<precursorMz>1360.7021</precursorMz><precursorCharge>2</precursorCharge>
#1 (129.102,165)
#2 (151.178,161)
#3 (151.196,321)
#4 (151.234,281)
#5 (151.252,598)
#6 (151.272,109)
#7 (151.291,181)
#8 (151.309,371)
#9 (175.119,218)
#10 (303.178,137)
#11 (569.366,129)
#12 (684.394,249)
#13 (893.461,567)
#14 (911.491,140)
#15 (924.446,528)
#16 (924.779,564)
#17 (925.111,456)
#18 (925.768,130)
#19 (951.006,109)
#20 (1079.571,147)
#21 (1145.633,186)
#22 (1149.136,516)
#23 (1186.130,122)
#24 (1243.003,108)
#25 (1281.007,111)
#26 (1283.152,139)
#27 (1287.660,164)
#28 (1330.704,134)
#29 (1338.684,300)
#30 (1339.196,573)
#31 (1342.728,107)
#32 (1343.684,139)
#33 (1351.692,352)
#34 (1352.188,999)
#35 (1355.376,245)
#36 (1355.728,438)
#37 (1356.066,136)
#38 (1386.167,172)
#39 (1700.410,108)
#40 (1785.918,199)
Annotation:
ion	m/z
y1 +R	175.119
y10	1145.633
precursor-H2O++	1351.692
precursor-NH3++	1352.188
Matches: {"TGYGQINIVYHVTEGNPYRVGNIR": 0.60, "other": 0.40}
Measured neutral mass: 2719.390 Da

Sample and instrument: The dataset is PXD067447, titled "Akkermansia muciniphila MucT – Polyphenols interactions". The sample material stems from Akkermansia muciniphila ATCC BAA-835. Sample details: strain: MucT (ATCC BAA-835); material: cells; medium: basal medium; treatment: vehicle control; time: 12 h. The protease here was trypsin. Spectra were acquired by HCD fragmentation; the instrument was Orbitrap Exploris 480.